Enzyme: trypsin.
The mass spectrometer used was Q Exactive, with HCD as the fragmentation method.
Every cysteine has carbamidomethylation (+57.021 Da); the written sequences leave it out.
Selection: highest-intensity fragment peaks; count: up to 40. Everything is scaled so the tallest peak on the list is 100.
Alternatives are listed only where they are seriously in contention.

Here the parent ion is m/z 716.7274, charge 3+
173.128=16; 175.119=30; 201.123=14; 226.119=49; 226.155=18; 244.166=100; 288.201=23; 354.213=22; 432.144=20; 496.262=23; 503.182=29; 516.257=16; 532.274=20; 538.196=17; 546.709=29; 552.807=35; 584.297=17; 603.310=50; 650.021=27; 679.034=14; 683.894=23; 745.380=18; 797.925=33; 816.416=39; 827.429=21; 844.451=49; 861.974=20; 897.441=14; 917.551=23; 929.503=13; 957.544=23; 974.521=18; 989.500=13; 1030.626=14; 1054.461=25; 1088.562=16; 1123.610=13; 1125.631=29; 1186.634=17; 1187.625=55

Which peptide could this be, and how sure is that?
ISPQKPEKDPAIQLADELR - firm

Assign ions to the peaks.
603.31 = y5, 844.45 = y7, 797.93 = y14++, 175.12 = y1, 1125.63 = y10, 650.02 = y17+++, 288.20 = y2, 957.54 = y8, 354.21 = int(PQK), 827.43 = y7-NH3, 532.27 = y4, 861.97 = y15++, 974.52 = y17++, 173.13 = a2, 679.03 = y18+++, 201.12 = b2